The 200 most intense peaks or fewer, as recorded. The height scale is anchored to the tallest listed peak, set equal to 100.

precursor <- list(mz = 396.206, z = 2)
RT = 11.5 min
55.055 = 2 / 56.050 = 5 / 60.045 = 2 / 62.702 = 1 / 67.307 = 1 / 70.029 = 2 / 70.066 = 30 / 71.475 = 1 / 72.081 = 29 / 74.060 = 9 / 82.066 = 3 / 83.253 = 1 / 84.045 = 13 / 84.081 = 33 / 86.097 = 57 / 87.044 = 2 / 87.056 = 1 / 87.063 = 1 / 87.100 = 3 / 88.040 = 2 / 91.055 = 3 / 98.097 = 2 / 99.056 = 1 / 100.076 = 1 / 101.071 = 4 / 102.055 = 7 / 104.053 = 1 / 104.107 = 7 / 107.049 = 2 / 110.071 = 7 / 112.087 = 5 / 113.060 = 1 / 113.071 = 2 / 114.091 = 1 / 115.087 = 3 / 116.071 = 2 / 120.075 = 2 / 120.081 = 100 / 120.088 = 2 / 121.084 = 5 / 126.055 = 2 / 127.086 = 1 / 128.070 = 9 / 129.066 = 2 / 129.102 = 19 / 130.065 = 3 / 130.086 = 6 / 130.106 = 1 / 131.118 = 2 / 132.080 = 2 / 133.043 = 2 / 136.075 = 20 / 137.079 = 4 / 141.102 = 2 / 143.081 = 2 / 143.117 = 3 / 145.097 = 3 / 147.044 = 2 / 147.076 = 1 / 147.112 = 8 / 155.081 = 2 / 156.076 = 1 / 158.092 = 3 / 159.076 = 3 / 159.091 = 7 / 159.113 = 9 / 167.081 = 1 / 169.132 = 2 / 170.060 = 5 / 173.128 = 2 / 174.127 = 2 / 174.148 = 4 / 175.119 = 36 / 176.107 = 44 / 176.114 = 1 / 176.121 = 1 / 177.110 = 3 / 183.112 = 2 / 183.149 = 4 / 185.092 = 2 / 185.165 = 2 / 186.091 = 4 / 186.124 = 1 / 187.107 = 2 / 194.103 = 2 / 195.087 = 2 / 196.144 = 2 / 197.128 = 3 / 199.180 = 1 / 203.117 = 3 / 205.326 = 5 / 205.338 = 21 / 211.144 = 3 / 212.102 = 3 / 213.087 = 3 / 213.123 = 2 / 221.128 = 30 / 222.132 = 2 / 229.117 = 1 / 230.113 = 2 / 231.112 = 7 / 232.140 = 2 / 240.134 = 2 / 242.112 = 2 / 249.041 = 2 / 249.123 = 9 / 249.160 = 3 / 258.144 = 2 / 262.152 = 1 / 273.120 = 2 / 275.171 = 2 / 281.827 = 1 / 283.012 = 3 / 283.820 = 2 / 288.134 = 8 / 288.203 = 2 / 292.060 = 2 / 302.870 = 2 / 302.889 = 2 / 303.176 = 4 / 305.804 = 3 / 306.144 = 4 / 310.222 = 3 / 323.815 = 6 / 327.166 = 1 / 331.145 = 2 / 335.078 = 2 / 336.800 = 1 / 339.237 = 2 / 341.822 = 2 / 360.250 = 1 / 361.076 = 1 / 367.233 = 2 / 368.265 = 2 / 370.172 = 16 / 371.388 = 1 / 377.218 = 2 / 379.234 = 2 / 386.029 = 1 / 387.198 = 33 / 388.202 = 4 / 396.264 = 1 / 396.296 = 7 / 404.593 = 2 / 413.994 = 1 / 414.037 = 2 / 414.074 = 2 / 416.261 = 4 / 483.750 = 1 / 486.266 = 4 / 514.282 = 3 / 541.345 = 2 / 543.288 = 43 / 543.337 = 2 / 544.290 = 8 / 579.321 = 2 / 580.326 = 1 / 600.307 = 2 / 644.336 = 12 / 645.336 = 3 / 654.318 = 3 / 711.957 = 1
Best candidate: FTGVPDR [0.98]
PTMs: none
Calculated mass: 790.3974 Da
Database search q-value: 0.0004
Peaks accounted for:
- 70.066: imm(P)
- 72.081: imm(V)
- 74.060: imm(T)
- 88.040: imm(D)
- 112.087: imm(R-17)
- 120.081: imm(F)
- 121.084: imm(F) iso1
- 158.092: y1-17
- 159.076: TG internal
- 169.132: VP-28 internal
- 175.119: y1
- 176.121: y1 iso1
- 185.092: PD-28 internal
- 197.128: VP internal
- 213.087: PD internal
- 221.128: a2
- 222.132: a2 iso1
- 231.112: b2-18
- 240.134: TGV-18 internal
- 249.123: b2
- 258.144: TGV internal
- 273.120: y2-17
- 288.134: b3-18
- 306.144: b3
- 370.172: y3-17
- 387.198: y3
- 388.202: y3 iso1
- 486.266: y4
- 543.288: y5
- 544.290: y5 iso1
- 644.336: y6
- 645.336: y6 iso1

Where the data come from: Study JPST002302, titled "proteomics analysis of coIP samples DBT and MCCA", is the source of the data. The sample under study is from Mus musculus. Conditions of this sample: genotype: wild type; treatment: IgG control pull-down. The proteins were cleaved with trypsin. Note that the data were acquired on Q Exactive with HCD fragmentation.